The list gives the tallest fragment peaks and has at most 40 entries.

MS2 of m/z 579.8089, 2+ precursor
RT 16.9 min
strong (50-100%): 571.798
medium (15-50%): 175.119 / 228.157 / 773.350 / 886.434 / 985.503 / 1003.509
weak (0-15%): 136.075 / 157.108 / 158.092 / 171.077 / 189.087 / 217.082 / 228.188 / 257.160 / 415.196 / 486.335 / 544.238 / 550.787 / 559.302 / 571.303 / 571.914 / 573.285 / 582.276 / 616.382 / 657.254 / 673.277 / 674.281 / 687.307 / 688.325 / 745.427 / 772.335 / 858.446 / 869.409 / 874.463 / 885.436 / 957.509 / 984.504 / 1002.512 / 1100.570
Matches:
- REEEEVLVR, confident
Modified residues: none | Formula: C48H83N15O18 | Error: -0.7 ppm | Bond coverage: 7 of 8 | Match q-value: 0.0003 | Protein match: 1-alkyl-2-acetylglycerophosphocholine esterase (PLA2G7, A0A9L0S6X4) | Residues: 279-287 | Observed mass: 1157.603 Da | Order taken from the database: none
Labelled peaks: 175.119 (y1), 486.335 (y4), 1002.512 (y8), 415.196 (b3), 544.238 (b4), 673.277 (b5), 772.335 (b6), 885.436 (b7), 984.504 (b8), 157.108 (y1-H2O), 158.092 (y1-NH3), 257.160 (y2-NH3), 985.503 (y8-NH3), 571.303 (precursor-NH3 2+)

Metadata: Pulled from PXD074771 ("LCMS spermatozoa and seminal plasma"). Source species: Equus caballus. Experimental condition: material: seminal plasma. The digestion used trypsin. Instrument: Q Exactive HF (fragmentation by HCD).